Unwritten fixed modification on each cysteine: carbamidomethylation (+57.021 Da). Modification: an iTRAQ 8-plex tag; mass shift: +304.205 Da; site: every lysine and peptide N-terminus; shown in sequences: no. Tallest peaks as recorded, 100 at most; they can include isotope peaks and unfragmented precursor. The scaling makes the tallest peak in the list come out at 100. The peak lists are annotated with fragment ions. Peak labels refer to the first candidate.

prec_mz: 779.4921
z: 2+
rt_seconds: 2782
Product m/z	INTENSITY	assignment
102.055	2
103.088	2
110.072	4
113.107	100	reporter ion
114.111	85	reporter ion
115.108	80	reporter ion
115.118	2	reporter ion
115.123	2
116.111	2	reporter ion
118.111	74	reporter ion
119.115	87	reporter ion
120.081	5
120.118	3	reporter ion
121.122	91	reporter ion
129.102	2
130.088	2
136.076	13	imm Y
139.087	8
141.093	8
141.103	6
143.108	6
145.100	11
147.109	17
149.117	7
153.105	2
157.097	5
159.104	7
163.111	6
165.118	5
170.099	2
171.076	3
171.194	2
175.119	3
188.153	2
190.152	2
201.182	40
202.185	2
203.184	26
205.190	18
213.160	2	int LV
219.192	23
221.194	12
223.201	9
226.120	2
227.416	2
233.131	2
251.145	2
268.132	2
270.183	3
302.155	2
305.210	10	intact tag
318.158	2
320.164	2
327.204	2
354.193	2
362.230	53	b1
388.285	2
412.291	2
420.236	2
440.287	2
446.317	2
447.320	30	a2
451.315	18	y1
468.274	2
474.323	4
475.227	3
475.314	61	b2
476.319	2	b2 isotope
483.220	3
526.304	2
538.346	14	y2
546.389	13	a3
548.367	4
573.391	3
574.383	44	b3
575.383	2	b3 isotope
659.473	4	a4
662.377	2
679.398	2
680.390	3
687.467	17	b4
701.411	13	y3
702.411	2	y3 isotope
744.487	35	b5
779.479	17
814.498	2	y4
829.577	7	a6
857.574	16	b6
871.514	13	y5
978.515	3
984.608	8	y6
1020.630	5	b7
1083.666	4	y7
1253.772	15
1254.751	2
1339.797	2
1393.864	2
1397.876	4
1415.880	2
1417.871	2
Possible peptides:
- GLVLGIYSK (confidence 0.99)
Modifications: only the fixed ones; Calculated mass: 1556.9751 Da; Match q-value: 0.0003

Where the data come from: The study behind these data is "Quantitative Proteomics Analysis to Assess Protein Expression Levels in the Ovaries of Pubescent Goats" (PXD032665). Source organism: Capra hircus. Experimental condition: strain: Anhui white goat; material: ovary; itraq mix: prepubertal and pubertal ovaries. The proteins had been digested by trypsin. Instrument used: Q Exactive HF.